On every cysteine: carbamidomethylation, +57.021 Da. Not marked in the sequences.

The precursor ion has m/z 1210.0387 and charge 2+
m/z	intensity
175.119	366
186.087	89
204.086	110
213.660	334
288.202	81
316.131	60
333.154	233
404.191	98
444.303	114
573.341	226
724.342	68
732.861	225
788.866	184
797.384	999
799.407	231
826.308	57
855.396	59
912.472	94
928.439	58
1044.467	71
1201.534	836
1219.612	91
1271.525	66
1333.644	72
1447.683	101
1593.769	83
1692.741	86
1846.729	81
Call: NAFACFDENNSGYINEERLR (0.99)
Modified residues: only the fixed ones
Chemical formula: C102H151N31O36S
Theoretical neutral mass: 2418.0659 Da
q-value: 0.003
Protein's organism: Dreissena polymorpha
Stretches of unproven order: N1-A2, F6-D7, N9-E16
Peaks accounted for:
175.119 y(1)
186.087 b(2)
288.202 y(2)
316.131 b(3)-NH3
333.154 b(3)
404.191 b(4)
444.303 y(3)
573.341 y(4)
724.342 y(12)-NH3++
732.861 y(12)++
788.866 y(13)-NH3++
797.384 y(13)++
799.407 y(6)-NH3
826.308 b(7)
928.439 y(15)++
1201.534 precursor-NH3++
1219.612 y(10)-NH3
1333.644 y(11)-NH3
1447.683 y(12)-NH3
1593.769 y(13)
1846.729 b(16)

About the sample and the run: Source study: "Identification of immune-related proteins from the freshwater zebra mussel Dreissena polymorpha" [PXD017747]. The sample originates from Dreissena polymorpha. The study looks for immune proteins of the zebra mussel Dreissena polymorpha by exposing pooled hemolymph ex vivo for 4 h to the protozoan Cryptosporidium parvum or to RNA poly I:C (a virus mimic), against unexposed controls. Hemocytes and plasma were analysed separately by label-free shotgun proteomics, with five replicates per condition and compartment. Enzymatic digestion was performed using trypsin. MS instrument: Q Exactive HF.